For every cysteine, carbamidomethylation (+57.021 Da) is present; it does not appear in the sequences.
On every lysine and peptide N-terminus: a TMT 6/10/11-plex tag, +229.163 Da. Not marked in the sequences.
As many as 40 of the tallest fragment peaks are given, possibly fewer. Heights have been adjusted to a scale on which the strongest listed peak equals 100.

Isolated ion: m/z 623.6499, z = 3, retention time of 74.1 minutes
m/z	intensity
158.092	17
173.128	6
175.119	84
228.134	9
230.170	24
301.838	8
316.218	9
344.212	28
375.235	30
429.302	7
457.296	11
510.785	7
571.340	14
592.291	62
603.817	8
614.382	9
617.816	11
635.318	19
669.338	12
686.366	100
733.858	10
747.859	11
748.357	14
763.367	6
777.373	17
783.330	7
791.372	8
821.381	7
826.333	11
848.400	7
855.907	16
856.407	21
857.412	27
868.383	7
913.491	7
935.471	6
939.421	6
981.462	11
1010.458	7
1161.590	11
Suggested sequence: NLNDLNLGEMESLR with a sodium ion in place of a proton (+21.982 Da) (unlocalised), probability 90%
Peaks accounted for: 175.12 -> y1, 375.24 -> y3, 635.32 -> y5, 821.38 -> y7, 1161.59 -> y10, 763.37 -> y13++, 344.21 -> b1, 457.30 -> b2, 571.34 -> b3, 935.47 -> b6, 158.09 -> y1-NH3, 316.22 -> a1, 429.30 -> a2, 230.17 -> whole tag

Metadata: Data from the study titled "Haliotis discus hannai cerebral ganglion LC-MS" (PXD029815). Species of origin: Haliotis discus hannai. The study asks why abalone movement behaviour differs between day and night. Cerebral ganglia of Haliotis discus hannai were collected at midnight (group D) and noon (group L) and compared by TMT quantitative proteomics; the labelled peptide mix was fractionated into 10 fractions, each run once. Conditions of this sample: run type: fraction series; material: cerebral ganglion; time of day: 00:00 (group D) and 12:00 (group L) mixed in TMT set. The peptides result from digestion with trypsin. These are HCD spectra acquired on LTQ FT.